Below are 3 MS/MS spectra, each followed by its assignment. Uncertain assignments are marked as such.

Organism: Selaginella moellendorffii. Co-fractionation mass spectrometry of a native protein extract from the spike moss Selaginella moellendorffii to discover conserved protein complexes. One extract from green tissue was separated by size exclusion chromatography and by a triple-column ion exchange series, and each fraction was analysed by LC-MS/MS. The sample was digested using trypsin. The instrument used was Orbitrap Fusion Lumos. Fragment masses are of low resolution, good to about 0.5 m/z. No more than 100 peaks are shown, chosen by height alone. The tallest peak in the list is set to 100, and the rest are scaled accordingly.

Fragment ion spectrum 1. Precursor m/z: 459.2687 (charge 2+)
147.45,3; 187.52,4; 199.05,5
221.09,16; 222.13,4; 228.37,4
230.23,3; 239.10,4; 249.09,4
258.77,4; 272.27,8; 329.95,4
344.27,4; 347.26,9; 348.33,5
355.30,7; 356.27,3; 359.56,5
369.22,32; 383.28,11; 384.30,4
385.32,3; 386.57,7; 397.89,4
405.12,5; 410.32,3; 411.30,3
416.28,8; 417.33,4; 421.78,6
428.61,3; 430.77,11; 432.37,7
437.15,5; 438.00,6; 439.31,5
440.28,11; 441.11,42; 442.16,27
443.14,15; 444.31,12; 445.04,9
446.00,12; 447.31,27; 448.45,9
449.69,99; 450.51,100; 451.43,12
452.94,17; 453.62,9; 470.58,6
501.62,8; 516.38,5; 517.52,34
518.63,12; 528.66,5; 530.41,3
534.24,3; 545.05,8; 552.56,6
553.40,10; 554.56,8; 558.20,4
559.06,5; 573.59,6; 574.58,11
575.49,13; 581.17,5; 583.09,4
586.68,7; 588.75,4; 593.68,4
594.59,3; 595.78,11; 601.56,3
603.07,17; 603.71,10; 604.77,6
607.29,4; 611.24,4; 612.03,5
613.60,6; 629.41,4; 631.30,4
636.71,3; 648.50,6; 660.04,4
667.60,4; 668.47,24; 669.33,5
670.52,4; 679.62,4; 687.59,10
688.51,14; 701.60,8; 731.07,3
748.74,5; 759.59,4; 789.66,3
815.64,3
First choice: QTLESLVK
Certainty: uncertain
Ions assigned: b2 at 230.23, precursor-H2O++ at 450.51, y5 at 575.49, y6 at 688.51

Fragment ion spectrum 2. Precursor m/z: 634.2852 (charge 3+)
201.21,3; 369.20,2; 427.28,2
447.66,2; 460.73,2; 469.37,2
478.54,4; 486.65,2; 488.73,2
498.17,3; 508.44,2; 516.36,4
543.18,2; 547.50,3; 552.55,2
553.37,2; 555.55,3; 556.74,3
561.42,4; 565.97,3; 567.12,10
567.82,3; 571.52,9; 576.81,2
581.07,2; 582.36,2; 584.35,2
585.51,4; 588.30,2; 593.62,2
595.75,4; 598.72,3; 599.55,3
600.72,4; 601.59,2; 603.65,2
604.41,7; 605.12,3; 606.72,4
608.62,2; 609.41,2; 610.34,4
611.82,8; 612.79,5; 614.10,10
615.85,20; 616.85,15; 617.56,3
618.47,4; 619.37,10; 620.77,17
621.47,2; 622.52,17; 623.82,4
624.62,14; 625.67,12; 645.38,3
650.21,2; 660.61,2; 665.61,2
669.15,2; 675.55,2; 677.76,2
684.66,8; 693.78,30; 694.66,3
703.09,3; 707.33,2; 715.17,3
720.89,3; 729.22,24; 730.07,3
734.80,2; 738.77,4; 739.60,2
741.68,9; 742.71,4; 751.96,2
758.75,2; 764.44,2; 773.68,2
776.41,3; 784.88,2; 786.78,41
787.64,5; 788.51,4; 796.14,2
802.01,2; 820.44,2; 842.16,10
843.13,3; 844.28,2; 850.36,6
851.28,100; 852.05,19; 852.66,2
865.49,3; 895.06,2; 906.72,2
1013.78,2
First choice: no peptide assigned

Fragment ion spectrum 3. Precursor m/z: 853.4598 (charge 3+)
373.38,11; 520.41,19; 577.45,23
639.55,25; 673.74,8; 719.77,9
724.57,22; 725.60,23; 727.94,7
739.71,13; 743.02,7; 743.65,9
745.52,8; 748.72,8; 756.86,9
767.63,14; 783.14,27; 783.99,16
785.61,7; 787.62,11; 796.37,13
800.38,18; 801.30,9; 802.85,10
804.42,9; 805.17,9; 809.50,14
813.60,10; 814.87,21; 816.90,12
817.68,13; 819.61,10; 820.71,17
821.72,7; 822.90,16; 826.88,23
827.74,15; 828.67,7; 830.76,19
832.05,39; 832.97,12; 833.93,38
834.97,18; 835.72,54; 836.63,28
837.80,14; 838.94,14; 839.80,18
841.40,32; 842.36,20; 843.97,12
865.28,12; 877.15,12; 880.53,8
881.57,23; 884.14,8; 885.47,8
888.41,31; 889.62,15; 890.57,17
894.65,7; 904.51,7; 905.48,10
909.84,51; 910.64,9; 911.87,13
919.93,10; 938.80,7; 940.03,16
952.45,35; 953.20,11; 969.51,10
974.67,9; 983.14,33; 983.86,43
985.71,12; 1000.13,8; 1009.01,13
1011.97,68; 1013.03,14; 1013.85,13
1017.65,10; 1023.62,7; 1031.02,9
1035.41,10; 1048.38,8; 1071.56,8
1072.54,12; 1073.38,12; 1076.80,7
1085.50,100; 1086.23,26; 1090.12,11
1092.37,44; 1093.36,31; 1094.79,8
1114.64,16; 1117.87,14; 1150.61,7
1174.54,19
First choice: no confident match